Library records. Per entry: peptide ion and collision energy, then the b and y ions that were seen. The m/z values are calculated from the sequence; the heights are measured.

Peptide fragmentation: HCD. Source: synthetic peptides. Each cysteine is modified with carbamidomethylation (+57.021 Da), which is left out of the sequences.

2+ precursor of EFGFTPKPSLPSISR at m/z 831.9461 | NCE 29
175.1190	8	y1
262.1510	3	y2
277.1183	5	b2
334.1397	13	b3
428.7480	4	y8^2
462.2671	2	y4
481.2082	5	b4
492.7955	5	y9^2
541.3218	12	y10^2
559.3198	21	y5
582.2559	8	b5
591.8457	18	y11^2
672.4039	3	y6
679.3086	1	b6
693.8906	14	y13^2
759.4359	5	y7
767.4248	10	y14^2
807.4036	2	b7
856.4887	89	y8
984.5837	8	y9
1081.6365	100	y10
1104.5724	3	b10
1182.6841	16	y11
1329.7526	2	y12
1386.7739	3	y13
1488.7733	1	b14

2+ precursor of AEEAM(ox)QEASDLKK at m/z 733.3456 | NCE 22
147.1128	19	y1
201.0870	27	b2
275.2078	21	y2
330.1296	21	b3
388.2918	31	y3
401.1667	17	b4
503.3188	9	y4
533.2659	10	y9^2
548.2021	12	b5
568.7844	48	y10^2
590.3508	19	y5
633.3057	100	y11^2
661.3879	26	y6
676.2607	9	b6
697.8270	12	y12^2
790.4305	26	y7
805.3033	18	b7
876.3404	10	b8
918.4891	26	y8
963.3724	4	b9
1065.5245	21	y9
1078.3993	23	b10
1136.5616	16	y10
1191.4834	12	b11
1265.6042	10	y11
1319.5784	11	b12

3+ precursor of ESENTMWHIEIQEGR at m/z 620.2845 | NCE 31
175.1190	9	y1
217.0819	17	b2
232.1404	31	y2
245.1244	4	y4^2
361.1830	15	y3
489.2416	40	y4
491.2592	80	y8^2
584.2989	73	y9^2
602.3256	49	y5
649.8192	50	y10^2
700.3430	55	y11^2
731.3682	100	y6
757.3644	43	y12^2
821.8857	28	y13^2
844.4523	95	y7
865.4017	16	y14^2
981.5112	61	y8
1167.5906	18	y9
1298.6310	4	y10

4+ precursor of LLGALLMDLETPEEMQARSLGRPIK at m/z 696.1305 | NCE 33
147.1128	6	y1
227.1754	14	b2
284.1969	11	b3
355.2340	19	b4
357.2496	2	y3
468.3181	11	b5
537.9594	35	y14^3
571.6419	7	y15^3
581.4021	6	b6
628.8665	7	y11^2
693.3878	18	y12^2
757.9090	15	y13^2
806.4354	100	y14^2
827.4695	15	b8
833.4417	7	y22^3
856.9592	36	y15^2
921.4805	25	y16^2
978.0226	8	y17^2
1035.5360	13	y18^2
1101.0563	9	y19^2

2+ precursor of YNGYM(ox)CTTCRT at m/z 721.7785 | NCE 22
276.1666	18	y2
278.1135	77	b2
335.1350	33	b3
436.1973	23	y3
473.1830	5	y7^2
498.1983	14	b4
537.2449	30	y4
554.7147	4	y8^2
583.2254	63	y9^2
638.2927	20	y5
640.2468	47	y10^2
645.2337	20	b5
662.2494	57	b10^2
798.3233	70	y6
805.2643	4	b6
906.3121	7	b7
945.3587	72	y7
1007.3597	4	b8
1108.4220	14	y8
1165.4435	100	y9

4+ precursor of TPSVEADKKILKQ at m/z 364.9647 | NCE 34
147.0764	100	y1
199.1077	21	b2
275.1714	45	y2
286.1397	12	b3
379.2683	14	y6^2
385.2082	10	b4
388.2554	21	y3
436.7818	7	y7^2
472.3004	15	y8^2
501.3395	12	y4
536.8217	16	y9^2
586.3559	4	y10^2
629.4344	19	y5
629.8719	6	y11^2
757.5294	8	y6
1072.6361	7	y9

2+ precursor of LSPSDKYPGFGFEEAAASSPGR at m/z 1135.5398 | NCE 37
175.1190	9	y1
329.1932	15	y3
416.2252	7	y4
503.2572	9	y5
574.2944	14	y6
628.3301	4	b6
645.3315	8	y7
716.3686	14	y8
740.3468	4	y15^2
791.3934	11	b7
845.4112	13	y9
974.4537	5	y10
1178.5437	17	y12
1325.6121	4	y13
1382.6335	13	y14
1479.6863	100	y15
1642.7496	13	y16

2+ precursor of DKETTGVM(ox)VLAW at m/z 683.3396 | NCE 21
205.0972	100	y1
244.1292	5	b2
276.1343	92	y2
373.1718	4	b3
389.2183	13	y3
439.6998	9	b8^2
474.2195	10	b4
488.2867	7	y4
489.2340	23	b9^2
545.7761	37	b10^2
575.2672	10	b5
581.2946	55	b11^2
632.2886	3	b6
635.3221	25	y5
731.3570	32	b7
734.3906	1	y6
791.4120	4	y7
878.3924	14	b8
892.4597	7	y8
977.4608	30	b9
993.5074	2	y9
1090.5449	59	b10
1122.5499	3	y10
1161.5820	79	b11